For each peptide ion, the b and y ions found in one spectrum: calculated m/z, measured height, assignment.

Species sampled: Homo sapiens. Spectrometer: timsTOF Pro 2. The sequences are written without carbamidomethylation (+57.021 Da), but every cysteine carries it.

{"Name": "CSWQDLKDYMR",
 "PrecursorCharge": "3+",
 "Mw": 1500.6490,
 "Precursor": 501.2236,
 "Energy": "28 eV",
 "mz_values": [306.1594, 356.6760, 413.2180, 434.1493, 469.2228, 470.7315, 534.7607, 584.2497, 627.8004, 671.3165, 712.3447, 825.4287, 940.4557, 1068.5143],
 "intensity_values": [135, 115, 542, 104, 656, 677, 344, 1000, 448, 115, 781, 333, 115, 396],
 "ion": ["y2", "y5^2+", "y6^2+", "b3", "y3", "y7^2+", "y8^2+", "y4", "y9^2+", "y10^2+", "y5", "y6", "y7", "y8"]}

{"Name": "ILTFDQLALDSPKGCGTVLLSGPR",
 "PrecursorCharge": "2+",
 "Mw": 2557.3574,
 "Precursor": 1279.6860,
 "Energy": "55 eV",
 "mz_values": [416.2252, 642.3933, 831.4611, 1116.5830, 1130.6093, 1341.7307, 1428.7628, 1656.8738, 1659.8411],
 "intensity_values": [1000, 382, 218, 218, 782, 182, 200, 382, 436],
 "ion": ["y4", "y6", "b7", "y11", "b10", "y13", "y14", "y16", "b15"]}

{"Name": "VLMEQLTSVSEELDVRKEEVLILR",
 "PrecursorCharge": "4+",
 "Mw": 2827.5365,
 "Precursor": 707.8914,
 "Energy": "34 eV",
 "mz_values": [213.1598, 344.2002, 473.2428, 514.3712, 601.3014, 613.4396, 627.8983, 685.4117, 714.3855, 741.9537, 742.4822, 806.4750, 870.9963, 871.5247, 914.5124, 1007.5626, 1058.0864, 1114.6284, 1178.6577, 1243.1791],
 "intensity_values": [289, 353, 154, 468, 83, 314, 789, 160, 231, 244, 218, 635, 282, 64, 295, 64, 1000, 70, 314, 154],
 "ion": ["b2", "b3", "b4", "y4", "b5", "y5", "y10^2+", "y11^2+", "b6", "y12^2+", "y6", "y13^2+", "y14^2+", "y7", "y15^2+", "y17^2+", "y18^2+", "y19^2+", "y20^2+", "y21^2+"]}

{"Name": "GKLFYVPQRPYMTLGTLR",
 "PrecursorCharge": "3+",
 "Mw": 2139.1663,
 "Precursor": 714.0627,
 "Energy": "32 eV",
 "mz_values": [280.1818, 299.2078, 446.2722, 446.2762, 526.2839, 604.3344, 609.3395, 668.3637, 708.4079, 716.8901, 766.4243, 805.4607, 847.9560, 847.9580, 921.4902, 978.0322],
 "intensity_values": [877, 492, 323, 185, 800, 539, 185, 815, 646, 877, 754, 385, 600, 338, 677, 1000],
 "ion": ["y5^2+", "b3", "y4", "b4", "y9^2+", "y10^2+", "b5", "y11^2+", "b6", "y12^2+", "y13^2+", "b7", "y14^2+", "b14^2+", "y15^2+", "y16^2+"]}

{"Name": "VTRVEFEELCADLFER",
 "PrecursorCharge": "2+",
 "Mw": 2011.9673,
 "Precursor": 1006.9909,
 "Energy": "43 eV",
 "mz_values": [357.2245, 456.2929, 564.3140, 585.3355, 910.4088, 1449.6678],
 "intensity_values": [389, 185, 1000, 593, 759, 204],
 "ion": ["b3", "b4", "y4", "b5", "y7", "b12"]}

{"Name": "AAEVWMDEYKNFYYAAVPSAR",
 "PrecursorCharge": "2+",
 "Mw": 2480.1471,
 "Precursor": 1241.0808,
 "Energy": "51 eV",
 "mz_values": [246.1561, 371.1925, 430.2408, 529.3093, 600.3464, 671.3835, 688.3123, 1258.6215],
 "intensity_values": [969, 1000, 500, 375, 734, 562, 391, 391],
 "ion": ["y2", "b4", "y4", "y5", "y6", "y7", "b6", "y11"]}